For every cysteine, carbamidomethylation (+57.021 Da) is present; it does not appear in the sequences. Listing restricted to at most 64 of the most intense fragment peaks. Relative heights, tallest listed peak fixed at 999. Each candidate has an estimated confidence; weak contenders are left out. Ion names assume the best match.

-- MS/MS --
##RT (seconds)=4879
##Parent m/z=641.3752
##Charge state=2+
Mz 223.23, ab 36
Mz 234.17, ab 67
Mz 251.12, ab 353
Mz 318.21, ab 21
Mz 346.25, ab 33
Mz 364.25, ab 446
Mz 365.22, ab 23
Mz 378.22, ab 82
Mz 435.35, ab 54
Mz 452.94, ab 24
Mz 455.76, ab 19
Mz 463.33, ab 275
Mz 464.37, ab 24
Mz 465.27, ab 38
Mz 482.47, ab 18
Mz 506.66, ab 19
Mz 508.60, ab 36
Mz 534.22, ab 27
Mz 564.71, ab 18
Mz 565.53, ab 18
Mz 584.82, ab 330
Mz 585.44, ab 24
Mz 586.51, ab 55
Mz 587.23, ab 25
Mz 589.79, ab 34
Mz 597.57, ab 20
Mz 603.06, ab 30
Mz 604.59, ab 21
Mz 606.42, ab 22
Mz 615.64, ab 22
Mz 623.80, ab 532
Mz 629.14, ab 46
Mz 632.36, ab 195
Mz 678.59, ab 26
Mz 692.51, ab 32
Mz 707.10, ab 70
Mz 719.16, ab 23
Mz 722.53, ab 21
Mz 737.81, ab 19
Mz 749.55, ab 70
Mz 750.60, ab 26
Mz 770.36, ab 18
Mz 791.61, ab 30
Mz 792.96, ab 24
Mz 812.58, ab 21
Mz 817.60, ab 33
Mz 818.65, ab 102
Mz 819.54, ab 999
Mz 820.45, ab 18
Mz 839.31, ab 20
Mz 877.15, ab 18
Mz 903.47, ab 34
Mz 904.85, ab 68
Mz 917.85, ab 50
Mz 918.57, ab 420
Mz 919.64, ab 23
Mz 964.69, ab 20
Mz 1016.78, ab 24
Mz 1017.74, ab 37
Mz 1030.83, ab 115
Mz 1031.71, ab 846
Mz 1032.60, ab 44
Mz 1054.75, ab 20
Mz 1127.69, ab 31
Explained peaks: 223.23 is a2; 251.12 is b2; 318.21 is y2; 346.25 is b3-H2O; 364.25 is b3; 365.22 is b3 13C; 435.35 is a4; 463.33 is b4; 464.37 is b4 13C; 465.27 is y3; 584.82 is y10^2+; 632.36 is p-H2O^2+; 722.53 is y6; 817.60 is b8; 819.54 is y7; 820.45 is y7 13C; 918.57 is y8; 919.64 is y8 13C; 964.69 is b9; 1031.71 is y9; 1032.60 is y9 13C; 1127.69 is b10
Peptide matches:
* LHLVPSGIFYK(+8.01), 99%
Mods: a heavy SILAC label on K11
Elemental formula: C57[13C]6H96N12[15N]2O14
Monoisotopic mass: 1280.7372 Da
Precursor error: -1.1 ppm
Observed mass: 1280.736 Da

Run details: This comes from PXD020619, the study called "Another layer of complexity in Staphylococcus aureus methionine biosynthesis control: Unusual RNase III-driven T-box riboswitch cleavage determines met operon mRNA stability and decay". Species sampled: Staphylococcus aureus subsp. aureus str. Newman. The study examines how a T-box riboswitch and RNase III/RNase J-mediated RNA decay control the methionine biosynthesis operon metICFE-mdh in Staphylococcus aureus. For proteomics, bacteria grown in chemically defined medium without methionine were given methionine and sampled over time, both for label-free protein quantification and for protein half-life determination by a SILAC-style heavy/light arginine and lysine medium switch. Enzymatic digestion was performed using trypsin. Fragmentation was done with CID. Fragments were measured at unit resolution, so match them within 0.5 m/z.